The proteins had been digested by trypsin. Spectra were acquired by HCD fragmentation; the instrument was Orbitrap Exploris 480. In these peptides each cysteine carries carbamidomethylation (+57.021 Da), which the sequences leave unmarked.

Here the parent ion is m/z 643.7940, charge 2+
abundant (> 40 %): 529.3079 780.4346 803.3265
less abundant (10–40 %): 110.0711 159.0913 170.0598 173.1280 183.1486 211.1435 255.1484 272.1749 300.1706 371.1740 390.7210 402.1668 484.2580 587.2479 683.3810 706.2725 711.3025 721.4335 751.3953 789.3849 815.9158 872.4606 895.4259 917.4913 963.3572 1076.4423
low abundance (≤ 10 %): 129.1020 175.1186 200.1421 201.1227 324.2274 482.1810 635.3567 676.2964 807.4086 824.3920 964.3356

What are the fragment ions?
175.1186: y1+ | 706.2725: y6+ | 803.3265: y7+ | 402.1668: y7++ | 963.3572: y8+ | 482.1810: y8++ | 1076.4423: y9+ | 587.2479: y10++ | 211.1435: b2+ | 324.2274: b3+ | 484.2580: b4+ | 183.1486: a2+ | 371.1740: internal-PLC

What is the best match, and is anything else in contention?
LPLCPPCGGCR 99%